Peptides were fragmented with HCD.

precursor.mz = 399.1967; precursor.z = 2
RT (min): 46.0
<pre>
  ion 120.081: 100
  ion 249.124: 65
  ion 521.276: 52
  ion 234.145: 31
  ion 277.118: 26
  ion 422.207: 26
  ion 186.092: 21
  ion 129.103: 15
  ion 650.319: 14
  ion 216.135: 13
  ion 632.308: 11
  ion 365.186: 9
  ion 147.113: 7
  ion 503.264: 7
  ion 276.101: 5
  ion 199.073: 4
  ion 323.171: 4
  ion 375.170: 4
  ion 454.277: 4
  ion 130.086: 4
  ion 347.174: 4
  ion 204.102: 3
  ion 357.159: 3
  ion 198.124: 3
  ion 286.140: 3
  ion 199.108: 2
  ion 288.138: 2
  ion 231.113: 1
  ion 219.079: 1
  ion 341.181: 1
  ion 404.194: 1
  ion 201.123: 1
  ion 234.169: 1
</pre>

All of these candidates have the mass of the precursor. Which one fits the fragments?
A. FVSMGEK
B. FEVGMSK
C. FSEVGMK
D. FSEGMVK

B: FEVGMSK.

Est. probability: 0.99
Interpreted peaks: 120.081 [imm(F)], 129.103 [y1-H2O], 130.086 [y1-NH3], 147.113 [y1], 216.135 [y2-H2O], 219.079 [internal MS], 234.145 [y2], 249.124 [a2], 276.101 [internal GMS], 277.118 [b2], 286.140 [internal EVG], 288.138 [internal VGM], 347.174 [y3-H2O], 365.186 [y3], 375.170 [internal VGMS], 404.194 [y4-H2O], 422.207 [y4], 503.264 [y5-H2O], 521.276 [y5], 632.308 [y6-H2O], 650.319 [y6]